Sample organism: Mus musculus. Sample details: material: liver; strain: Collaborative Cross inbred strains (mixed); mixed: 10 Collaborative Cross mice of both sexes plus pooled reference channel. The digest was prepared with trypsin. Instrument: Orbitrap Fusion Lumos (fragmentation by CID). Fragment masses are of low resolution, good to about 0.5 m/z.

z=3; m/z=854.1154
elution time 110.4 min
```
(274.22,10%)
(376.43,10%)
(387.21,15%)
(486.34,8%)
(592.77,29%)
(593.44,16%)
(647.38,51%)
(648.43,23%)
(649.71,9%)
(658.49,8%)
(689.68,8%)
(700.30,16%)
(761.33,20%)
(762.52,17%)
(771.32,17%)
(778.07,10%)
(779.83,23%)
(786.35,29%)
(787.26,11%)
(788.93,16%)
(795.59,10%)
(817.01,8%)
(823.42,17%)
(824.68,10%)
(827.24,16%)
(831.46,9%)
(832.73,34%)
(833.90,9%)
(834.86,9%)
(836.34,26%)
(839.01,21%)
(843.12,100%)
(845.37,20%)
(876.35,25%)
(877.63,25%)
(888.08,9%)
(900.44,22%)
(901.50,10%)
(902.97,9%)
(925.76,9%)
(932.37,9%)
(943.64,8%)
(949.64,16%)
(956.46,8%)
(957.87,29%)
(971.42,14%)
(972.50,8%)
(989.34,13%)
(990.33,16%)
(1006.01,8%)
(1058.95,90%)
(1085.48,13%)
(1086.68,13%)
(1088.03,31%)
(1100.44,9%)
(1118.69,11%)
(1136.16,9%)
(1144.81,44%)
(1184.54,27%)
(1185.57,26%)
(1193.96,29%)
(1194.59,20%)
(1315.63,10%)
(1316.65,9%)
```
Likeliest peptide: (+229.16)-DELLAEANVMQQLDNPYIVR
Certainty: 0.99
Precursor mass error: +1.5 ppm
Explained intensity: 46%
Backbone bonds with an ion: 14 of 19
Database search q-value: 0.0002
Organism: Mus musculus
Observed mass: 2559.324 Da
Order taken from the database: D1-L4, V19-R20
Peak labels:
y2	274.22
y3	387.21
y5	647.38
y5 iso1	648.43
b10++	658.49
b4	700.30
y6	761.33
b5	771.32
b12++ or y13-H2O++	786.35
y13++	795.59
b13++	843.12
y7	876.35
b6	900.44
b6 iso1	901.50
b15++	957.87
b7	971.42
b7 iso1	972.50
y8	989.34
b16++	1006.01
b8	1085.48
b17++	1088.03
y9-NH3	1100.44
b9	1184.54
b9 iso1	1185.57
b10	1315.63
b10 iso1	1316.65